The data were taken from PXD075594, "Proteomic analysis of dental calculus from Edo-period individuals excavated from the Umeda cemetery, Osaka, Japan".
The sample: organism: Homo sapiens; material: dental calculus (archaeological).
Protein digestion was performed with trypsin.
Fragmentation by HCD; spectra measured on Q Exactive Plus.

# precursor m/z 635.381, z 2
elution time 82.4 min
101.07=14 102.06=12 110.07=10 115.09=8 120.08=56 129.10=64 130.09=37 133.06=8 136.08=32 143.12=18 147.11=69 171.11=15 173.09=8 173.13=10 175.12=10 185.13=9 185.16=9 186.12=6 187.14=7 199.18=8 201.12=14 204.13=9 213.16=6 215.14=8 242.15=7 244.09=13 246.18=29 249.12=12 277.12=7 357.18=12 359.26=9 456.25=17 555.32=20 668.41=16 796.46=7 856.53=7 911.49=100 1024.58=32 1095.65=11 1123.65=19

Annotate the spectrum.
mz,ion
147.11,y1 +K
246.18,y2 +V
359.26,y3 +I
456.25,b4
555.32,b5 +V
668.41,b6 +L
796.46,b7 +Q
911.49,b8 +D
1024.58,b9 +I
1123.65,b10 +V
129.10,y1-H2O
130.09,y1-NH3
1095.65,a10
185.16,VL-CO internal
213.16,VL internal
242.15,LQ internal
244.09,QD internal
357.18,LQD internal
101.07,Imm-Q
102.06,Imm-E

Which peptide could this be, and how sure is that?
AREVVLQDIVK
Confidence in the match: 0.99
Other possibilities: n/a

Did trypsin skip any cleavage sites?
1 skipped, after R2.

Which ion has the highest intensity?
m/z 911.49 represents b8, namely the first 8 residues (AREVVLQD), charge 1+.